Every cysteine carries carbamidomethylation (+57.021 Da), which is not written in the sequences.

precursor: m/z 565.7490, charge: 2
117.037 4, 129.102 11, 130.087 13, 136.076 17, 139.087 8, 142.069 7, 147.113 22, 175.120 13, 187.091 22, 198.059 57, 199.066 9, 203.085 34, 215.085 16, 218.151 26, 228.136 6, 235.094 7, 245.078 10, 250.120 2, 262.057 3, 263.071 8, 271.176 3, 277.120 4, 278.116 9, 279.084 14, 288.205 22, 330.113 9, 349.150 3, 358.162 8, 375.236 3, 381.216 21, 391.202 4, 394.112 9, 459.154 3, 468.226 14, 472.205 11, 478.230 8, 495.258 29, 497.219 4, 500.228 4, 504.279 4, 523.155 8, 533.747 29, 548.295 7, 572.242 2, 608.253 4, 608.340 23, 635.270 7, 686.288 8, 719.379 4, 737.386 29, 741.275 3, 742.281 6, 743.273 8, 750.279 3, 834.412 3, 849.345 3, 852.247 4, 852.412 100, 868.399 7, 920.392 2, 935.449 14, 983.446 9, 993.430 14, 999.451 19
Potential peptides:
1. MM(+15.99)DEINYAK (prob. 90%)
2. M(+15.99)MDEINYAK (prob. 5%)
Mods: oxidation on M2
Chemical formula: C47H75N11O17S2
Calculated monoisotopic mass: 1129.4784 Da
Precursor mass error: +4.5 ppm
Explained intensity: 65%
Bonds covered: 8 of 8
Measured neutral mass: 1129.483 Da
Stretches of unproven order: none
Matched peaks (first sequence): y1 (147.113), y2 (218.151), y3 (381.216), y4 (495.258), y5 (608.340), y6 (737.386), y7 (852.412), y8 (999.451), y8²⁺ (500.228), b2 (279.084), b3 (394.112), b4 (523.155), b6 (750.279), y1-H2O (129.102), y1-NH3 (130.087), y4-NH3 (478.230), y6-H2O (719.379), y8-CH4SO (935.449), y8-CH4SO²⁺ (468.226), b2-CH4SO (215.085), b3-CH4SO (330.113), b4-CH4SO (459.154), b5-CH4SO (572.242), b6-CH4SO (686.288), b7-CH4SO (849.345), b8-CH4SO (920.392), parent-CH4SO²⁺ (533.747), IN internal (228.136), DE internal (245.078), NY-CO internal (250.120), M(+15.99)D internal (263.071), NY internal (278.116), NYA internal (349.150), DEI internal (358.162), INY internal (391.202), DEIN internal (472.205), Imm-Y (136.076)

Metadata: In terms of species, the sample is from Homo sapiens. The enzyme used for digestion was trypsin. Fragmentation technique: HCD.